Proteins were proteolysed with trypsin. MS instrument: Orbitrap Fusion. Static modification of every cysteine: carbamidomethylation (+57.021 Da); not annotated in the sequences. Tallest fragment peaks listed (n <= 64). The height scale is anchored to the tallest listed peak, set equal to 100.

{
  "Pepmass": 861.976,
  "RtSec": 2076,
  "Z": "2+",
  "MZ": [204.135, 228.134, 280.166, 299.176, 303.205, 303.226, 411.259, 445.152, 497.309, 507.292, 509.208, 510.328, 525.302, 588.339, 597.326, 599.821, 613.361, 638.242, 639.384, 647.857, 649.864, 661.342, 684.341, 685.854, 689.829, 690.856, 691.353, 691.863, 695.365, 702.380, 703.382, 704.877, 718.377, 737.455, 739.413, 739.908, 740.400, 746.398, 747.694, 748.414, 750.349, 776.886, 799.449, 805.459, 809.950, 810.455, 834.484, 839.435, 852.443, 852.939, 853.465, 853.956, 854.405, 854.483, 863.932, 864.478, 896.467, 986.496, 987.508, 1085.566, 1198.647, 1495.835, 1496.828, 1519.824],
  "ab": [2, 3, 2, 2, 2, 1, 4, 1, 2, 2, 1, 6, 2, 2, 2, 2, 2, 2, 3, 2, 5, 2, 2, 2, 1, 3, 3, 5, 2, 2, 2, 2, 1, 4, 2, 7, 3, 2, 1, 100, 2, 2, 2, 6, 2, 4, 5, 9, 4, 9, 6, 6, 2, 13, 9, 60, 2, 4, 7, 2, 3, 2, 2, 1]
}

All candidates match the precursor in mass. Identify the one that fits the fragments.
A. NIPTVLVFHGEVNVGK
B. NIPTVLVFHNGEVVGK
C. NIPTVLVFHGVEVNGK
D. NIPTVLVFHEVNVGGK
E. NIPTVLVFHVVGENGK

B, peptide NIPTVLVFHNGEVVGK. A count of matched b and y ions gives 14 for A, 16 for B, 14 for C, 13 for D and 14 for E.

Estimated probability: 0.99
Marked peaks:
204.135 y2
228.134 b2
303.205 y3
411.259 internal IPTV
497.309 a5
507.292 b5-H2O
510.328 internal PTVLV
525.302 b5
588.339 y6
599.821 y11++
661.342 b12++
702.380 y7
737.455 b7
739.413 y14-H2O++
739.908 y14-NH3++
748.414 y14++
839.435 y8
853.465 precursor-NH3++
986.496 y9
1085.566 y10
1198.647 y11
1495.835 y14
1496.828 y14 isotope
1519.824 b14